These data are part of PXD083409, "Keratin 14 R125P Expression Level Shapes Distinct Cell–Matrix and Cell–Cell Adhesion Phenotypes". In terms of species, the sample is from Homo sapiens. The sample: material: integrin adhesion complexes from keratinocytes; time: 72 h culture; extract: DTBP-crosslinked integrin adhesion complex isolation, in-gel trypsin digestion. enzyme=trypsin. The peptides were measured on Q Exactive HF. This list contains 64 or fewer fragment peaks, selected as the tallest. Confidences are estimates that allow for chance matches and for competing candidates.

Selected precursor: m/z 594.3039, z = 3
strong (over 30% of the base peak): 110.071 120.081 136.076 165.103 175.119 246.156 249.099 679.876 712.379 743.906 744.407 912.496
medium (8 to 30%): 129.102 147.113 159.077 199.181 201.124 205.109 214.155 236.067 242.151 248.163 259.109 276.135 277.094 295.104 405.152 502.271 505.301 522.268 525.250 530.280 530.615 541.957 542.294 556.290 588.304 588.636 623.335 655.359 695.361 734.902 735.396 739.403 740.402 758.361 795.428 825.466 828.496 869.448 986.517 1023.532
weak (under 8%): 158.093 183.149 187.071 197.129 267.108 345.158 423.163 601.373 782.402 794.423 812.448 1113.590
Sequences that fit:
1. (ac)-DHQLLEPIRDFEAR (leaning, 80%)
Precursor neutral mass: 1779.890 Da
Assigned peaks: 110.071 imm(H), 120.081 imm(F), 158.093 y1-NH3+, 175.119 y1+, 214.155 internal QL-CO, 242.151 internal QL, 246.156 y2+, 267.108 a2+, 277.094 b2-H2O+, 295.104 b2+, 405.152 b3-H2O+, 423.163 b3+, 502.271 y8++, 522.268 y4+, 541.957 y13+++, 542.294 y13+++ isotope, 588.304 precursor-H2O+++, 588.636 precursor-H2O+++ isotope, 623.335 y10++, 679.876 y11++, 734.902 y12-H2O++, 735.396 y12-NH3++, 743.906 y12++, 744.407 y12++ isotope, 986.517 y8-NH3+